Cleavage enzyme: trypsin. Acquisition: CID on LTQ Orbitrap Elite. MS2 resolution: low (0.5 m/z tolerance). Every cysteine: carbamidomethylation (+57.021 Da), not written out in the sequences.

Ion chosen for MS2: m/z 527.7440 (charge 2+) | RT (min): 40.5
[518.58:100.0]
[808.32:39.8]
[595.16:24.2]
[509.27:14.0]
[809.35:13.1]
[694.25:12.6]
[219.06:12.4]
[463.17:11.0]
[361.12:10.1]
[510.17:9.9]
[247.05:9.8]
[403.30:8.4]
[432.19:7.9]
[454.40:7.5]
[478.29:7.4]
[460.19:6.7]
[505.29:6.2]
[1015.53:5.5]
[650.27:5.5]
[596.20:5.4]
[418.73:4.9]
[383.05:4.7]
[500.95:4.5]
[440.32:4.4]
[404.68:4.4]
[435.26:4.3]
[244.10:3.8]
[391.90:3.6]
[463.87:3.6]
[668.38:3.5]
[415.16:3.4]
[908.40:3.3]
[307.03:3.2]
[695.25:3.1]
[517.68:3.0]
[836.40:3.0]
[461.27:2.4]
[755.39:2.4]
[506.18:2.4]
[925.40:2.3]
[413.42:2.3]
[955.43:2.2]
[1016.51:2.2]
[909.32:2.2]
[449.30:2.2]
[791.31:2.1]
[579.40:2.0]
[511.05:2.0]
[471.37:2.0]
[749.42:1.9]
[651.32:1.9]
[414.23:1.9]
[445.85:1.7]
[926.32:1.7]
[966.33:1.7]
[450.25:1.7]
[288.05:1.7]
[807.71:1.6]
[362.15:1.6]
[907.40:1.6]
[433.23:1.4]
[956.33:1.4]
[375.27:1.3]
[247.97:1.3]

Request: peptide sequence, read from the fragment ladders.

Taking the precursor at m/z 527.7440 with its charge of 2+, we get a neutral mass of 1053.473 Da.

y-ion ladder, read starting at the C-terminus, from H2O plus a proton (19.018):
y2 307.03: +288.01 = a gap that could be C(+57.02) + K/Q
y3 435.26: +128.23 = K/Q
y4 595.16: +159.90 = C(+57.02)
y5 694.25: +99.09 = V
y6 808.32: +114.07 = N
y7 955.43: +147.11 = F
From the last y ion to the intact peptide (MH+): 99.05 = V

b ions in order from the N-terminus, measured from a proton (1.007):
b2 247.05: +246.04 = a gap that could be D + M, or F + V, or M(+15.99) + V
b3 361.12: +114.07 = N
b4 460.19: +99.07 = V
b? 908.40: +448.21 = residues left unassigned
Taking water and the last b ion from MH+ leaves 128.07 = K/Q

From b 908.40, y 307.03 and the neutral mass: 159.94 = C(+57.02)

Matched peptide: VFNVCQCK. Calculated mass: 1053.474 Da. Note that the steps do not separate K from Q.

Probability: 99%
Ion assignments: 219.06 = a2, 247.05 = b2, 307.03 = y2, 361.12 = b3, 362.15 = b3 isotope, 404.68 = y6(2+), 432.19 = a4, 435.26 = y3, 460.19 = b4, 461.27 = b4 isotope, 478.29 = y7(2+), 518.58 = precursor-H2O(2+), 595.16 = y4, 596.20 = y4 isotope, 694.25 = y5, 695.25 = y5 isotope, 791.31 = y6-NH3, 808.32 = y6, 809.35 = y6 isotope, 908.40 = b7, 909.32 = b7 isotope, 955.43 = y7, 956.33 = y7 isotope